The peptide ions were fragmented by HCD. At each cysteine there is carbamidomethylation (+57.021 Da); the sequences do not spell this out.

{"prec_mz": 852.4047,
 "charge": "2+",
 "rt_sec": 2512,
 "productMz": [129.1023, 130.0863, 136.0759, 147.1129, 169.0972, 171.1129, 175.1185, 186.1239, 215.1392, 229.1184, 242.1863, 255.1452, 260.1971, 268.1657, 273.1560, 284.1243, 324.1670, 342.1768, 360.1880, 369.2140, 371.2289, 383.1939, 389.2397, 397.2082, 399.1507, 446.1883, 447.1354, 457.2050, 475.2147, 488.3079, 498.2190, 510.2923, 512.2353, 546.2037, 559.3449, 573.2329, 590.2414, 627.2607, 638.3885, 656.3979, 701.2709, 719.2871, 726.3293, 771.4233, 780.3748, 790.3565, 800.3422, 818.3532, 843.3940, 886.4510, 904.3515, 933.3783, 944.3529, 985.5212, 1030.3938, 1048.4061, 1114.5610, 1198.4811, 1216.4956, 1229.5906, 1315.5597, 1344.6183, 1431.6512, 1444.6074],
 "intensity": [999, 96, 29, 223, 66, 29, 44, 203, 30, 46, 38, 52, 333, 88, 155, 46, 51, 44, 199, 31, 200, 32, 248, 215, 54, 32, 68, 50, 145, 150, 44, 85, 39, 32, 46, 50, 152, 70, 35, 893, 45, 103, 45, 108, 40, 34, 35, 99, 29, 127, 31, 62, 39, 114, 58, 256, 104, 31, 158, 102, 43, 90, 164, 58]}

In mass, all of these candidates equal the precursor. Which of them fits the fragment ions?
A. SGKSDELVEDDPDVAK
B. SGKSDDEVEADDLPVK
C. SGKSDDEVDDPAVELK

The answer is C, SGKSDDEVDDPAVELK. Matching the b and y ions to the spectrum gives 8 for A, 14 for B and 26 for C.

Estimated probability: 0.99
Marked peaks: 129.1023 = y1-H2O; 130.0863 = y1-NH3; 147.1129 = y1; 169.0972 = int PA; 171.1129 = int AV; 186.1239 = int GK; 229.1184 = int EV; 242.1863 = y2-H2O; 255.1452 = b3-H2O; 260.1971 = y2; 268.1657 = int PAV; 273.1560 = b3; 284.1243 = int DPA; 342.1768 = b4-H2O; 360.1880 = b4; 371.2289 = y3-H2O; 383.1939 = int DPAV; 389.2397 = y3; 397.2082 = int PAVE; 399.1507 = int DDPA; 446.1883 = int KSDD; 447.1354 = int SDDE; 457.2050 = b5-H2O; 475.2147 = b5; 488.3079 = y4; 510.2923 = int PAVEL; 559.3449 = y5; 573.2329 = b11^2; 590.2414 = b6; 638.3885 = y6-H2O; 656.3979 = y6; 701.2709 = b7-H2O; 719.2871 = b7; 771.4233 = y7; 780.3748 = y14^2; 790.3565 = a8; 800.3422 = b8-H2O; 818.3532 = b8; 843.3940 = prec-H2O^2; 886.4510 = y8; 933.3783 = b9; 985.5212 = y9; 1030.3938 = b10-H2O; 1048.4061 = b10; 1114.5610 = y10; 1198.4811 = b12-H2O; 1216.4956 = b12; 1229.5906 = y11; 1315.5597 = b13; 1344.6183 = y12; 1431.6512 = y13; 1444.6074 = b14